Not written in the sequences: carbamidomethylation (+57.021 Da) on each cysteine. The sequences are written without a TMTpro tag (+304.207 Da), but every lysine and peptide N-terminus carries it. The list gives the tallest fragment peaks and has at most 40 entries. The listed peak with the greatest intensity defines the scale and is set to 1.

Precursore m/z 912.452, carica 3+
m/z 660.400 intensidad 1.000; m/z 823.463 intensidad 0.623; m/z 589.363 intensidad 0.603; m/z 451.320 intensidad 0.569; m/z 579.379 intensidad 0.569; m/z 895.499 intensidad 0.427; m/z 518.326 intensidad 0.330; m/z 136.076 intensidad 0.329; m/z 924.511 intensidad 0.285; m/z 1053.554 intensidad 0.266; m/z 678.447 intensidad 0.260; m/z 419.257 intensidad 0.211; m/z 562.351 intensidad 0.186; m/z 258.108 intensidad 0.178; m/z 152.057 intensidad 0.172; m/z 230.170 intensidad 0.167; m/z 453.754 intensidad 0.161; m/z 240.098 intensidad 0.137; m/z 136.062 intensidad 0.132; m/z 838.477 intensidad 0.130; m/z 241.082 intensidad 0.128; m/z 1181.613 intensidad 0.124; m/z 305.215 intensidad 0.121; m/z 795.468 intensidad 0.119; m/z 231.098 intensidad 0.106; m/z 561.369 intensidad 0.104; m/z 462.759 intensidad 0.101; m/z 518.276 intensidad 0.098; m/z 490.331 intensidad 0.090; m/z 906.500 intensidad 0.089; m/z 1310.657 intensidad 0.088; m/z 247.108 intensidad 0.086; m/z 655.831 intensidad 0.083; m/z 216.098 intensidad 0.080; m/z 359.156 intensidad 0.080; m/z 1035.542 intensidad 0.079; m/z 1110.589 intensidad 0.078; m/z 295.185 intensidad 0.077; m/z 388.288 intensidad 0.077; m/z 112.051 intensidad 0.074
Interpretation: NVAAYTEQEEADSQGCVQK
ID confidence: very high
Lower-ranked matches: none in contention
PTMs: only the fixed ones | Molecular formula: C102[13C]14H185N27[15N]4O42S | Monoisotopic mass: 2734.3365 Da | Matched intensity: 84% | Cleavages seen: 15 of 18 | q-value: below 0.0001 | Protein match: Golgin subfamily A member 4 (GOLGA4, Q13439) | Protein positions: 1714-1732 | Species: Homo sapiens
Annotated peaks: 136.08 is imm Y; 216.10 is internal-SQ; 231.10 is internal-TE; 240.10 is internal-EQ-H2O; 258.11 is internal-EQ; 305.22 is tag ion; 359.16 is internal-TEQ; 419.26 is b1; 451.32 is y1; 490.33 is a2; 518.33 is b2; 561.37 is a3; 562.35 is y2-NH3; 579.38 is y2; 589.36 is b3; 660.40 is b4; 678.45 is y3; 795.47 is a5; 823.46 is b5; 838.48 is y4; 895.50 is y5; 906.50 is b6-H2O; 924.51 is b6; 1035.54 is b7-H2O; 1053.55 is b7; 1110.59 is y7; 1181.61 is b8; 1310.66 is b9

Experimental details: Taxon: Homo sapiens. Protease for the digest: trypsin. Fragmentation was carried out by HCD, with Orbitrap Exploris 480 as the instrument.